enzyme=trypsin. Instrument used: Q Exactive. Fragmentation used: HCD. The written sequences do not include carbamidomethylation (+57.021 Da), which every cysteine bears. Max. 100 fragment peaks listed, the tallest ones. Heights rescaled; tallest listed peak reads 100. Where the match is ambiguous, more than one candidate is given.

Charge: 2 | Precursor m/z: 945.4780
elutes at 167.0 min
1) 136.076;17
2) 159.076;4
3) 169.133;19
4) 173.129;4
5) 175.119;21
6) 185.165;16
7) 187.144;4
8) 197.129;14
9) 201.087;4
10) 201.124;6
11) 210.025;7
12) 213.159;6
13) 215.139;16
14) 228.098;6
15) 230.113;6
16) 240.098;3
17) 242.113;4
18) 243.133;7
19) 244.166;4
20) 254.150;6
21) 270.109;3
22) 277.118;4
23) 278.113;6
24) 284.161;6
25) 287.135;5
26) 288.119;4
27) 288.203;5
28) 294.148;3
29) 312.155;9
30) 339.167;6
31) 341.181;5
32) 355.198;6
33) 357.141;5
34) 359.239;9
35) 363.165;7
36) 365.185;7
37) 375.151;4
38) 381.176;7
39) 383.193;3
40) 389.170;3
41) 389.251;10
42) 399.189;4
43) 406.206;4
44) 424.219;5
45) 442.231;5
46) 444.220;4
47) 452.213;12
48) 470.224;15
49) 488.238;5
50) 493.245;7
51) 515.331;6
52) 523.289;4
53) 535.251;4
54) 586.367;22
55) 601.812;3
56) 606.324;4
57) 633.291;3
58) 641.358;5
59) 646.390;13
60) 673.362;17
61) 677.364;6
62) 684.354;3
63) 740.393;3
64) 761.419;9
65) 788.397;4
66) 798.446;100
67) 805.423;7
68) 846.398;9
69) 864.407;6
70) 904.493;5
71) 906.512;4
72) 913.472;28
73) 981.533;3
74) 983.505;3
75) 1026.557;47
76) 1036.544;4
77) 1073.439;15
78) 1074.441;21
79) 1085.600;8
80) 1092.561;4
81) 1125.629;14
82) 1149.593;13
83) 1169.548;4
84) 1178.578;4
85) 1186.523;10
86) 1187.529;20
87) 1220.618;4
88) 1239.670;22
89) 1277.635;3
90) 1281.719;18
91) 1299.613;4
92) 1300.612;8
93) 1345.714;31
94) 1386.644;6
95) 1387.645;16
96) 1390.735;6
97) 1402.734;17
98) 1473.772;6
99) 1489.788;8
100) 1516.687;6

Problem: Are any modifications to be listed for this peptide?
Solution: No reportable modification.

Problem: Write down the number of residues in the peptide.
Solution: Residues: 18.

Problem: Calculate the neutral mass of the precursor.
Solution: 1888.941 Da. Working: subtract the proton mass 1.00728 from the m/z, then multiply by 2.

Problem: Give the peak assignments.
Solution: immonium Y at 136.076; internal-SA at 159.076; internal-IS-CO at 173.129; y1 at 175.119; internal-VL-CO at 185.165; internal-IS at 201.124; internal-VL at 213.159; a2 at 215.139; b2 at 243.133; internal-YN at 278.113; y2 at 288.203; b3-H2O at 312.155; y3 at 359.239; b4-H2O at 399.189; internal-NVLD at 442.231; b5-H2O at 470.224; b5 at 488.238; y5 at 515.331; y6 at 586.367; b6-H2O at 633.291; y8 at 798.446; b8-H2O at 846.398; b8 at 864.407; y9 at 913.472; y10 at 1026.557; y11 at 1125.629; y12 at 1239.670; y13 at 1402.734; y14 at 1473.772

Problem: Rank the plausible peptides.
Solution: EISSAYNVLDPDAGVALR
Est. probability: 90%

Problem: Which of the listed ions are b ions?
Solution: b2, b5 and b8.

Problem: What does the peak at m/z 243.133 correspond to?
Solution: m/z 243.133, ion b2, the first 2 residues (EI), charge 1+.

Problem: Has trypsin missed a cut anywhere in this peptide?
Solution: It has none.